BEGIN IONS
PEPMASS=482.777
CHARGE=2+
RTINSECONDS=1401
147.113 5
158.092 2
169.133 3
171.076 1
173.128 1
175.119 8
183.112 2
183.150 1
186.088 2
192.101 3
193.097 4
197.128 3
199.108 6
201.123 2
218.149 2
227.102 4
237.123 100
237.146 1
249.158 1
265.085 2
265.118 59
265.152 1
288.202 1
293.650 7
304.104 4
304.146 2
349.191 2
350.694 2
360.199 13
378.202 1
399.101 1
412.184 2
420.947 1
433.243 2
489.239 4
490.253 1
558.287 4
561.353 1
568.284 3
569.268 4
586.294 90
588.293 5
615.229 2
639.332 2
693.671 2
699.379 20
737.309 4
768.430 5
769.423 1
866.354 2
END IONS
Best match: VPPLPAENK 90%
Calculated mass: 963.5389 Da
Explained intensity: 6%
Protein match: Centrosomal protein of 41 kDa (CEP41, F1MUG2)
Location: 291-299
Species: Bos taurus
Residues the ladder does not order: P3-L4, P5-N8
Assigned peaks: y1 at 147.113, a2 at 169.133, b2 at 197.128, y8++ at 433.243, y5 at 558.287, y7 at 768.430

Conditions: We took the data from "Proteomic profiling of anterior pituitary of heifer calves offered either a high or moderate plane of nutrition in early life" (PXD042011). The specimen is from Bos taurus. Conditions of this sample: material: anterior pituitary; treatment: high plane of nutrition; time: 21 weeks of age. Protease used: trypsin. Acquisition details: instrument Q Exactive HF, fragmentation HCD.